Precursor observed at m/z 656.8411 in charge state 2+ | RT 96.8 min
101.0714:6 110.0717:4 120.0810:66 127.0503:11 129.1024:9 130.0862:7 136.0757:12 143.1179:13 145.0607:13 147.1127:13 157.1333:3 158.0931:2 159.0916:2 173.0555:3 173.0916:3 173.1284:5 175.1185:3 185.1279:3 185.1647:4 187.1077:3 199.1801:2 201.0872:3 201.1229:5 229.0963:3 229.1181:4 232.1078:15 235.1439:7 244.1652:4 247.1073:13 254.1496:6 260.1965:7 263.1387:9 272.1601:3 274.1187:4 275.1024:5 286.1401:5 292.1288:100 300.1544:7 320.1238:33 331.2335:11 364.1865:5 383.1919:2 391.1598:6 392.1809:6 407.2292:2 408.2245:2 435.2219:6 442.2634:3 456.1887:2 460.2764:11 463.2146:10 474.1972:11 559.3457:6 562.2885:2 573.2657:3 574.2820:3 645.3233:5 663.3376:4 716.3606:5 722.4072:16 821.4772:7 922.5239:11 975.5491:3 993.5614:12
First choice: [Carbamidomethyl]-DFATVYVEAIK 65%; D[Carbamidomethyl]FATVYVEAIK 20%
Localization is not certain.
Protein match: Apolipoprotein A-I (APOA1, P15497)
Location: 36-46
Organism: Bos taurus
Fragment assignments, taking the likeliest candidate: imm(F) (120.0810), y1-H2O (129.1024), y1-NH3 (130.0862), imm(Y) (136.0757), a1 (145.0607), y1 (147.1127), int(AI-CO) (157.1333), b1 (173.0555), int(AT) (173.0916), int(TV-CO) (173.1284), int(AI) (185.1279), int(EA) (201.0872), int(TV) (201.1229), int(VE) (229.1181), int(VY-CO) (235.1439), int(ATV-H2O) (254.1496), y2 (260.1965), int(VY) (263.1387), int(ATV) (272.1601), a2 (292.1288), int(VEA) (300.1544), b2 (320.1238), y3 (331.2335), int(TVY) (364.1865), b3 (391.1598), int(YVE) (392.1809), int(ATVY) (435.2219), y4-H2O (442.2634), y4 (460.2764), int(YVEA) (463.2146), b4-H2O (474.1972), y5 (559.3457), b5-H2O (573.2657), y6 (722.4072), y7 (821.4772), y8 (922.5239), y9-H2O (975.5491), y9 (993.5614)

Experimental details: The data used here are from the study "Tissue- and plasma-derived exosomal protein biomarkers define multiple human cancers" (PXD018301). The study covers Homo sapiens and Mus musculus. The study profiles the proteome of exosomes and exomeres from cancer cell lines, tissue explants, plasma and other bodily fluids to find pan-exosome markers and cancer-specific exosomal protein biomarkers. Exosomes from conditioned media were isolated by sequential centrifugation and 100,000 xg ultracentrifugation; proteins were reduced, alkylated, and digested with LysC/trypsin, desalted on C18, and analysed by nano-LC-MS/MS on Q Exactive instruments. Sample conditions: strain: Pan02 (pancreatic cancer cell line); material: exosomes from cell culture supernatant; extract: sequential ultracentrifugation, tryptic digest. Enzyme: trypsin. The method of fragmentation was HCD.